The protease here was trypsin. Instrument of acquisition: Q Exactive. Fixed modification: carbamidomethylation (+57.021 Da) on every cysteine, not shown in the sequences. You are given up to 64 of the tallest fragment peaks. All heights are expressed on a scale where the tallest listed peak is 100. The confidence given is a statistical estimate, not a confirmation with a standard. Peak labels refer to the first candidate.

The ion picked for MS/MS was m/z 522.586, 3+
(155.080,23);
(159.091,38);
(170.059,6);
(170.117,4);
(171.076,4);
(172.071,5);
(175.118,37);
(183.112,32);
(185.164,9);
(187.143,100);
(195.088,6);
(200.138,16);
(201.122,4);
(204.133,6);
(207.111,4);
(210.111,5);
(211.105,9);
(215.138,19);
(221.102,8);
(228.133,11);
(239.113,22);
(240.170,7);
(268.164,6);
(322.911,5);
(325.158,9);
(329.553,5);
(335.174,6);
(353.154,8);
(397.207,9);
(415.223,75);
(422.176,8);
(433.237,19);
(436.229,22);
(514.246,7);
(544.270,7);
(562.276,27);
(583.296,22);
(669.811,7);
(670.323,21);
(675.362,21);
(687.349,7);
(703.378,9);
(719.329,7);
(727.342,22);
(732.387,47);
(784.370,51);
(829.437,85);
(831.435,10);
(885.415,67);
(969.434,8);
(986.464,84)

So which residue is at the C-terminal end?
R, that is, arginine.

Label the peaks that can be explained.
175.118 (y1+), 436.229 (y3+), 583.296 (y4+), 727.342 (y6+), 784.370 (y7+), 885.415 (y8+), 986.464 (y9+), 669.811 (y13++), 228.133 (b2+), 969.434 (y9-NH3+), 211.105 (b2-NH3+), 200.138 (a2+), 353.154 (internal GGTH)

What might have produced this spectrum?
INGGTHTTGSGFNFR, secure

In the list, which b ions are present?
b2.